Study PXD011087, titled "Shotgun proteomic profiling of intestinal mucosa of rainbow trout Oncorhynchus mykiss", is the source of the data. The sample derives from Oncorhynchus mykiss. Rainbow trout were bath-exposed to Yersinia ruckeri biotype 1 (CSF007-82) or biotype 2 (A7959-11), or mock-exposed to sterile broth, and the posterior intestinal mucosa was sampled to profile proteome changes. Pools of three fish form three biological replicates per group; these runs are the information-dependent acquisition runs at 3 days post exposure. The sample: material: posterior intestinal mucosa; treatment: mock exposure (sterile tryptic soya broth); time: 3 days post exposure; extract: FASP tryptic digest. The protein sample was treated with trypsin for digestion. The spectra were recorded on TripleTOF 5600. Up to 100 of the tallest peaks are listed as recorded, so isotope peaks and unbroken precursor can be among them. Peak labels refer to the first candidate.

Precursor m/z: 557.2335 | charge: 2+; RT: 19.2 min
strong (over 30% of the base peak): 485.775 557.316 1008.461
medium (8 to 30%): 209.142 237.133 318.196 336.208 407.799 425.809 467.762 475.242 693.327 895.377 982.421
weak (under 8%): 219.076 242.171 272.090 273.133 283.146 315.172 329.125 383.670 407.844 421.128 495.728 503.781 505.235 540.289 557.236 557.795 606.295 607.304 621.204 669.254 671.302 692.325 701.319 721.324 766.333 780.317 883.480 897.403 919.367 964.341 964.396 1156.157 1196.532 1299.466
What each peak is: 475.242 [y5+], 606.295 [y6+], 693.327 [y7+], 895.377 [y9+], 982.421 [y10+], 219.076 [b2+], 964.396 [y10-H2O+], 621.204 [b6-H2O+], 607.304 [y6+ iso1]
Call: MSDSSMPSGSK (confidence 0.99)
Modifications: none
Formula: C42H72N12O19S2
Error: +4.2 ppm
Share of listed intensity explained: 19%
Backbone bonds with an ion: 5 of 10
Neutral mass: 1112.452 Da
Order not shown by the fragments: D3-S4, P7-K11